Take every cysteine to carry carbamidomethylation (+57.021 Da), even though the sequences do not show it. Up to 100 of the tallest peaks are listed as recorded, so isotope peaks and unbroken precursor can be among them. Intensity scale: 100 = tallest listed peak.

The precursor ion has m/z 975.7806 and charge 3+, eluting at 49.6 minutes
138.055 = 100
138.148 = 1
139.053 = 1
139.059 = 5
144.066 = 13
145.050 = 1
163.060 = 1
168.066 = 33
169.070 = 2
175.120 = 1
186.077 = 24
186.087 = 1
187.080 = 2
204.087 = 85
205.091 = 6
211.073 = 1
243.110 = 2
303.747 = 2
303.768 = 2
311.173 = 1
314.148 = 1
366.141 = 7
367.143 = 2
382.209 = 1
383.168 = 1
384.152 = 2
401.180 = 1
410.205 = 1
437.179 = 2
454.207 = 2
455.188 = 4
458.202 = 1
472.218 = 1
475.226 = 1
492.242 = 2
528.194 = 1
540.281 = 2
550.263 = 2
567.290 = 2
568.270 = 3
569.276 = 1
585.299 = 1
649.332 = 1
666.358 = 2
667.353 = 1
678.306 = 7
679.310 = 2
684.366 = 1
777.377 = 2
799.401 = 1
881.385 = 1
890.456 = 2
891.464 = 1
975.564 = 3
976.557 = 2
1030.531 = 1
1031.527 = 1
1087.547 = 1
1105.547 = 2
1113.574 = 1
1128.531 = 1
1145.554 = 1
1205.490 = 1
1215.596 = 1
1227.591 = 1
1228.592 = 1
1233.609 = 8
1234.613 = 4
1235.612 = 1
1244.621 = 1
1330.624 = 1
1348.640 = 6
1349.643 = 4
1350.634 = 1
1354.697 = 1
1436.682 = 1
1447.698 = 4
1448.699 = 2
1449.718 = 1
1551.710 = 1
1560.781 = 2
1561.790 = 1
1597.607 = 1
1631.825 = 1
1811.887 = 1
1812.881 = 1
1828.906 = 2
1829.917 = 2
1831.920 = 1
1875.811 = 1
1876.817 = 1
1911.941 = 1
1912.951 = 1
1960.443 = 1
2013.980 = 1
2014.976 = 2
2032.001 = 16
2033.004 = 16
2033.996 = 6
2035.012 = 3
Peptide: unassigned
Neutral mass: 2924.320 Da

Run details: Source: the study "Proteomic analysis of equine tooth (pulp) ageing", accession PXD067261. The sample material stems from Equus caballus. Sample conditions: material: dental pulp of cheek tooth; extract: guanidine hydrochloride extract. The proteins were cleaved with trypsin. Source instrument: Q Exactive HF.